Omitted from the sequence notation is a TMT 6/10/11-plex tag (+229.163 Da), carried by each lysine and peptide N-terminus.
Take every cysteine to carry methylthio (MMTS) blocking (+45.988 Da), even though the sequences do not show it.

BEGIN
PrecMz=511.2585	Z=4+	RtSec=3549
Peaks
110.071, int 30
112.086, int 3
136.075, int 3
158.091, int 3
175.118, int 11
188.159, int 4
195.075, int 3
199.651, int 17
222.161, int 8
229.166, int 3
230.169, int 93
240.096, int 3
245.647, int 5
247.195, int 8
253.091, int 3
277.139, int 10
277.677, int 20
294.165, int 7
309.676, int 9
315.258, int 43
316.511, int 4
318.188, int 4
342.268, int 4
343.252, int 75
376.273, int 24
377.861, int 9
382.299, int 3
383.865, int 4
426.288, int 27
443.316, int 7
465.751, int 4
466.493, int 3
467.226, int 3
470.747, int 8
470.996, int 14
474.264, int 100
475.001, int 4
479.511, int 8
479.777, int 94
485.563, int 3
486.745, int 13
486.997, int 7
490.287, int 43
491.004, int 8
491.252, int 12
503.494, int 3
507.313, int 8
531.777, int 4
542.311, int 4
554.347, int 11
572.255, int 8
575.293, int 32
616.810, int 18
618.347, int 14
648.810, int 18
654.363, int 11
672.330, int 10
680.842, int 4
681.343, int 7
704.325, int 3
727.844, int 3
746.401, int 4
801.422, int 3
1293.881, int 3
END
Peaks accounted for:
376.273 → y1 +K
654.363 → y3 +YD
474.264 → y5 2+ +HR
316.511 → y5 3+
531.777 → y6 2+ +D
575.293 → y7 2+ +S
383.865 → y7 3+
648.810 → y8 2+ +M[Oxidation]
343.252 → b1 +I
490.287 → b2 +M[Oxidation]
618.347 → b3 +Q
746.401 → b4 +Q
465.751 → y5-NH3 2+
616.810 → y8-CH4SO 2+
704.325 → y9-NH3 2+
426.288 → b2-CH4SO
554.347 → b3-CH4SO
315.258 → a1
681.343 → parent 3+
253.091 → int DH
294.165 → int HR
572.255 → int DHRY
110.071 → imm H
112.086 → imm R-NH3
136.075 → imm Y
230.169 → whole tag
Putative peptide: IM[Oxidation]QQM[Oxidation]SDHRYDK
Reliability: confident, 99%
PTMs: oxidation on M2 and oxidation on M5 | Molecular formula: C80[13C]8H142N22[15N]2O27S2 | Precursor mass error: -3.8 ppm | Share of listed intensity explained: 63% | Backbone bonds with an ion: 9 of 11 | Observed mass: 2041.005 Da | Order taken from the database: H8-R9, Y10-D11

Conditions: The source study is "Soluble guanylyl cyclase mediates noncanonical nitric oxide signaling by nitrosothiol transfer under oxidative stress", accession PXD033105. The study covers Mus musculus and Rattus norvegicus. Cleavage enzyme: trypsin. Spectra from Q Exactive HF.